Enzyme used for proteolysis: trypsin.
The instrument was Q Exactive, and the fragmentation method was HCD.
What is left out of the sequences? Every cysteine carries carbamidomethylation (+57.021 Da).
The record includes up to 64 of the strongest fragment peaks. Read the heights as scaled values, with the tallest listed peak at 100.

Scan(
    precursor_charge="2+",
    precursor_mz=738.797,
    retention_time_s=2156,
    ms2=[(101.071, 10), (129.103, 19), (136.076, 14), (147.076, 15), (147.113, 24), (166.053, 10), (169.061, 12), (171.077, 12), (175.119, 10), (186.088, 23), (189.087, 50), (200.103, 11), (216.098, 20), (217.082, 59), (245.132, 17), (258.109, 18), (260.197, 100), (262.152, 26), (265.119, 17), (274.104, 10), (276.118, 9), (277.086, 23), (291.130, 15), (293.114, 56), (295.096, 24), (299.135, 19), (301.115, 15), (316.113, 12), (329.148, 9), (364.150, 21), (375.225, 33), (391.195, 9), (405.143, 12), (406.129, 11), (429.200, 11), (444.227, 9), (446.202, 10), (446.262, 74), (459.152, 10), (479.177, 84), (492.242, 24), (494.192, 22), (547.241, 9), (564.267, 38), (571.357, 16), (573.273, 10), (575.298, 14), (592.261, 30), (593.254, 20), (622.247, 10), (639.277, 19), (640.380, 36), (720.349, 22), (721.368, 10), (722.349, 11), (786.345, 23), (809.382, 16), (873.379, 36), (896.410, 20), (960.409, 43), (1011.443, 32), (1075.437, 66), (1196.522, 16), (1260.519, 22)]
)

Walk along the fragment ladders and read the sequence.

Given a precursor m/z of 738.797 and a charge of 2+, the neutral mass equals 1475.579 Da.

Series: y; read from: C-terminus; start: water plus a proton (19.018):
y1 175.119: +156.101 = R
y2 262.152: +87.033 = S
y3 391.195: +129.043 = E
y4 492.242: +101.047 = T
y5 639.277: +147.035 = M(+15.99)
y6 786.345: +147.068 = F
y7 873.379: +87.034 = S
y8 960.409: +87.030 = S
y9 1075.437: +115.028 = D
y11 1260.519: +185.082 = a mass that would fit A + N, or G + Q
Intact peptide (MH+) less the final y ion: 216.07 = a mass that would fit D + T, or E + S

b ions read from the N-terminal end; the starting point is a proton (1.007):
b2 217.082: +216.075 = a mass that would fit D + T, or E + S
b3 274.104: +57.022 = G

Across the two ladders, b 274.104 to the complement of y 1075.437: 128.05 = Q

That gives [216.075 Da]GQDSSFM[Oxidation]TESR; these steps do not settle the rest.

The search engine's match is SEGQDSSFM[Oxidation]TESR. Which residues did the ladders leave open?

216.075: SE, 216.075 by calculation
Whole peptide: calculated 1475.583 Da, measured 1475.579.

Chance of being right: 99%
Fragment matches: 101.071 is immonium Q, 175.119 is y(1), 189.087 is a(2), 217.082 is b(2), 262.152 is y(2), 274.104 is b(3), 301.115 is internal GQD, 391.195 is y(3), 492.242 is y(4), 622.247 is y(5)-NH3, 639.277 is y(5), 722.349 is y(6)-CH4SO, 786.345 is y(6), 809.382 is y(7)-CH4SO, 873.379 is y(7), 896.410 is y(8)-CH4SO, 960.409 is y(8), 1011.443 is y(9)-CH4SO, 1075.437 is y(9), 1196.522 is y(11)-CH4SO, 1260.519 is y(11)